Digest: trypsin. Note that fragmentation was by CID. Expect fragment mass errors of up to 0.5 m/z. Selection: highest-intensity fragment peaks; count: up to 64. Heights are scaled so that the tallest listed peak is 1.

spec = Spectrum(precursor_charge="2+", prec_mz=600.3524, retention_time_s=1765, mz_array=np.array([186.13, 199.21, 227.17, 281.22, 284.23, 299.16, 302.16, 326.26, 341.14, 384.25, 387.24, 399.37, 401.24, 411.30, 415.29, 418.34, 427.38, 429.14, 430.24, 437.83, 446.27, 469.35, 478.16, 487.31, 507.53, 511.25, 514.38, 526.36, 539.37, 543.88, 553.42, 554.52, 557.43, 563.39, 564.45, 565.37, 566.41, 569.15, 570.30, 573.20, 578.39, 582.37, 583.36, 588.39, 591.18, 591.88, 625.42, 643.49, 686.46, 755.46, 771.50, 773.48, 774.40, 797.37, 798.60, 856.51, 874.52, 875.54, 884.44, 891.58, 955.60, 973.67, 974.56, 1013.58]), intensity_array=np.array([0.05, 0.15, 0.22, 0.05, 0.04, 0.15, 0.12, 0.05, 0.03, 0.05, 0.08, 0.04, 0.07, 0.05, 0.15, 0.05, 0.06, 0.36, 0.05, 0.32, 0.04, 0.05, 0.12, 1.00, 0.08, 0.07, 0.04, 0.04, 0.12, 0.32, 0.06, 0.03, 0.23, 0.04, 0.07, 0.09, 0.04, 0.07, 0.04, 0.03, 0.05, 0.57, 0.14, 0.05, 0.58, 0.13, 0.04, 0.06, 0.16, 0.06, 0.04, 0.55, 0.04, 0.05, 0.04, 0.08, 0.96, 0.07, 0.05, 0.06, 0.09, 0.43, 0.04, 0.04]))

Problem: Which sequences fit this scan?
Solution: LLVTSEKPGAGK
Conf.: 0.99

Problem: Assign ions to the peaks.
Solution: y10(2+) at 487.31; y9 at 874.52; p-H2O(2+) at 591.18; y8 at 773.48; y10 at 973.67; y11(2+) at 543.88; y9(2+) at 437.83; y6 at 557.43; b2 at 227.17; y7 at 686.46; a2 at 199.21; y6-H2O at 539.37; y10-H2O at 955.60; y8(2+) at 387.24; y9-H2O at 856.51; y9 isotope at 875.54; b4 at 427.38; b6 at 643.49; y8-H2O at 755.46; b3 at 326.26; y2-H2O at 186.13; y5-H2O at 411.30; b7 at 771.50; b6-H2O at 625.42; a4 at 399.37; b5 at 514.38; y10 isotope at 974.56; y8 isotope at 774.40

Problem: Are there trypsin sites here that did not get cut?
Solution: None.